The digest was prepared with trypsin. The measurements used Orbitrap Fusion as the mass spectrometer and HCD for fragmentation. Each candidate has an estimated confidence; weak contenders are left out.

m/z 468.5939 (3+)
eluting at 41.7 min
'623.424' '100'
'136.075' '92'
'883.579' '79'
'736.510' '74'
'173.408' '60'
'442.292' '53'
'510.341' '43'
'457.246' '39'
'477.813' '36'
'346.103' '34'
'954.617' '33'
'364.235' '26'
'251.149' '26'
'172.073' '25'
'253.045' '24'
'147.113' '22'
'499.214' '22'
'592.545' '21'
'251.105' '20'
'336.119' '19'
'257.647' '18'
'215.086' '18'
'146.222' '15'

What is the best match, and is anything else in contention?
* NGDYAFLLHILK | 99%

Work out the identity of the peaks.
147.113 y1+ | 510.341 y4+ | 623.424 y5+ | 736.510 y6+ | 883.579 y7+ | 442.292 y7++ | 954.617 y8+ | 477.813 y8++ | 172.073 b2+ | 251.149 internal LH | 336.119 internal GDY | 364.235 internal LLH | 136.075 imm Y